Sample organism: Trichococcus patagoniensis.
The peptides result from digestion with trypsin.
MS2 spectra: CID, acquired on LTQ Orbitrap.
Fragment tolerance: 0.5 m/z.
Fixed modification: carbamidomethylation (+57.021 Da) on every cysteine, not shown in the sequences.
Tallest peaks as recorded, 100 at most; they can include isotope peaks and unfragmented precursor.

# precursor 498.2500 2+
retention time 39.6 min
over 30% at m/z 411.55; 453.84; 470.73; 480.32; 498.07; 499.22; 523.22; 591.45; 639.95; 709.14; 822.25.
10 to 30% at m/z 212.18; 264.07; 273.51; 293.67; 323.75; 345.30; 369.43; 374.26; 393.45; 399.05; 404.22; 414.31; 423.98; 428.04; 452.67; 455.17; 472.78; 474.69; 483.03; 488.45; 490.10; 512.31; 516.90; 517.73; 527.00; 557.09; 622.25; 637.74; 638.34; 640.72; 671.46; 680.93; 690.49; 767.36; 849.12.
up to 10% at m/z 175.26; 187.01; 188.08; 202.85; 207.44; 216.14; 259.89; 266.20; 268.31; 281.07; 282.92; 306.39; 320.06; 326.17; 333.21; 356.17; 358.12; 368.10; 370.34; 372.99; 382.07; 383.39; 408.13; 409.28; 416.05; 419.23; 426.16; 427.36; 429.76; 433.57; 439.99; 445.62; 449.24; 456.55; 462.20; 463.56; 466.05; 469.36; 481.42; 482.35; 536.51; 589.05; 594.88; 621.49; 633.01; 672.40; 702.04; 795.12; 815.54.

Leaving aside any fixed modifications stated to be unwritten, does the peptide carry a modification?
Yes, modified as follows: acetylation on the N-terminus.

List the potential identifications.
[Acetyl]-MISVNDFK
Confidence: confident, 99%

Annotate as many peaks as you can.
b3-H2O+ (356.17) | b3+ (374.26) | y7++ (411.55) | b4-H2O+ (455.17) | y4+ (523.22) | y5+ (622.25) | y6+ (709.14) | y7+ (822.25)

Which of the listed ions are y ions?
y4, y5, y6 and y7.